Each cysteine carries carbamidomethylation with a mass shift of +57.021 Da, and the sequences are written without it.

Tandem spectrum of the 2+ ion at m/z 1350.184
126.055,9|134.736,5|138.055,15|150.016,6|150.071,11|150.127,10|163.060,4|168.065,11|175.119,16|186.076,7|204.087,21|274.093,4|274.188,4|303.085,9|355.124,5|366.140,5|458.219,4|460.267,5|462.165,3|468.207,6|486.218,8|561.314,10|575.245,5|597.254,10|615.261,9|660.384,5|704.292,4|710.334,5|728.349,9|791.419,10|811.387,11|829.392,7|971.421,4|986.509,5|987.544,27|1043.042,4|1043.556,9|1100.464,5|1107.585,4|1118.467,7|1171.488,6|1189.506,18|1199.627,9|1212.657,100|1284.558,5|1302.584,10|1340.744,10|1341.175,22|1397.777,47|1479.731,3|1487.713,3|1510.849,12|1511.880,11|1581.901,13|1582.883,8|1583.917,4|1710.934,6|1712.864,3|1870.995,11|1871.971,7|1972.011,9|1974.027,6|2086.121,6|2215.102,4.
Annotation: 175.119 = y1 | 274.188 = y2 | 355.124 = b4-18 | 460.267 = y3 | 462.165 = internal-TCEA | 468.207 = b5-18 | 486.218 = b5 | 561.314 = y4 | 597.254 = b6-18 | 615.261 = b6 | 660.384 = y5 | 710.334 = b7-18 | 728.349 = b7 | 791.419 = y6 | 811.387 = b8-18 | 829.392 = b8 | 971.421 = b9-18 | 986.509 = y17^2 | 987.544 = y8 | 1043.042 = y18^2 | 1100.464 = b10-18 | 1107.585 = y19^2 | 1118.467 = b10 | 1171.488 = b11-18 | 1189.506 = b11 | 1199.627 = y21^2 | 1212.657 = y10 | 1284.558 = b12-18 | 1302.584 = b12 | 1340.744 = y11 | 1341.175 = parent-18^2 | 1397.777 = y12 | 1487.713 = b14 | 1510.849 = y13 | 1581.901 = y14 | 1710.934 = y15 | 1972.011 = y17
Proposed sequence: EGDALELTCEAIGKPQPVMVTWVR (prob. 99%)
Modifications: only the fixed ones
Molecular formula: C118H191N31O37S2
Calculated monoisotopic mass: 2698.3459 Da
Explained intensity: 69%
Source protein: Cell adhesion molecule 1 (CADM1, Q9BY67)
Protein positions: 259-282
Stretches of unproven order: E1-D3, A4-L5, P15-Q16, P17-V18

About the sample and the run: The sample material stems from Homo sapiens. The sample: material: brain tissue; clinical group: idiopathic Parkinson's disease. Proteins were cut into peptides with trypsin. Mass spectrometer: Q Exactive HF. Fragmentation method: HCD.